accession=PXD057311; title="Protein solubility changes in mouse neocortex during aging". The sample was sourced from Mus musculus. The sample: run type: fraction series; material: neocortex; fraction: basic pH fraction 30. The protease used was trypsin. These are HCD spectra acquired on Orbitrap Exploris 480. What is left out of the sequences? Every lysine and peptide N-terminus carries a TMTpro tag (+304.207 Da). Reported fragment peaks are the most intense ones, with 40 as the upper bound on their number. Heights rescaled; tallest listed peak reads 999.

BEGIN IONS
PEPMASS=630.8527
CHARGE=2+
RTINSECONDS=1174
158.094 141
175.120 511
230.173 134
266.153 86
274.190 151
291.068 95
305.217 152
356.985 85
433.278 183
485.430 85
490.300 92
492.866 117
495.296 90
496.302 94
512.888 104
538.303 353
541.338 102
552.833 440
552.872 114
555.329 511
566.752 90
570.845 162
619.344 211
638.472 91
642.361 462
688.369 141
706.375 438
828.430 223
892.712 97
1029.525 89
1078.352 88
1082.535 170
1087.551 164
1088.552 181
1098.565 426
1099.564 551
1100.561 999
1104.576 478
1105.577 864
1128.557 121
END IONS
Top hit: QGESPPSVR
Est. probability: 0.99
Modifications: only the fixed ones | Calculated mass: 1259.6795 Da | Error: +9.0 ppm | Explained intensity: 37% | Cleavages seen: 6 of 8 | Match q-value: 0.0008 | Order not shown by the fragments: P5-S7
Peak labels: 158.094 -> y1-NH3, 175.120 -> y1, 274.190 -> y2, 305.217 -> cleaved tag, 433.278 -> b1, 490.300 -> b2, 538.303 -> y5-NH3, 555.329 -> y5, 619.344 -> b3, 642.361 -> y6, 688.369 -> b4-H2O, 706.375 -> b4, 828.430 -> y8